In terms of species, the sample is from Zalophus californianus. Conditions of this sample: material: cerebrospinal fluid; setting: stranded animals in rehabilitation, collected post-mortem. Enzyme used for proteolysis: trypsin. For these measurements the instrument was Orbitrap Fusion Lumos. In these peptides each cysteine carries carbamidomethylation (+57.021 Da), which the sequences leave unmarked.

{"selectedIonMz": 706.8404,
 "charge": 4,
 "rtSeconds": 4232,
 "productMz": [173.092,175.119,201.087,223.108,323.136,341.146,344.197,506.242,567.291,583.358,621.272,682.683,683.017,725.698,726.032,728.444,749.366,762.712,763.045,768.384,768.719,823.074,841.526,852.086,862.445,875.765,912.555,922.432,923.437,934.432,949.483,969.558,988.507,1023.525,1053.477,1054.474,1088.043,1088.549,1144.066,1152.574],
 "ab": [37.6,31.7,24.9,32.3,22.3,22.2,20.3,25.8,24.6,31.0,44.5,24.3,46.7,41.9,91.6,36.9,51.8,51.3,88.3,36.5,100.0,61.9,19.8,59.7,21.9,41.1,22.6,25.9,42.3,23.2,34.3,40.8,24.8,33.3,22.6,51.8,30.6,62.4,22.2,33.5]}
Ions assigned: 175.119 -> y1 +R | 506.242 -> y4 +EMA | 621.272 -> y5 +D | 749.366 -> y6 +K | 862.445 -> y7 +L | 949.483 -> y8 +S | 1023.525 -> y18^2 | 682.683 -> y18^3 | 1088.043 -> y19^2 +E | 725.698 -> y19^3 | 768.384 -> y20^3 +Q | 201.087 -> b2 +EA | 341.146 -> b4-H2O | 173.092 -> a2 | 683.017 -> y18^3 isotope | 726.032 -> y19^3 isotope | 1088.549 -> y19^2 isotope
Suggested sequence: EAASYQEALARLEEEGQSLKDEMAR
Confidence: 90%
PTMs: none | Theoretical neutral mass: 2823.3345 Da | Intensity explained: 42% | From protein: Glial fibrillary acidic protein (LOC113907962, A0A6J2AXR3) | Organism: Zalophus californianus | Measured neutral mass: 2823.332 Da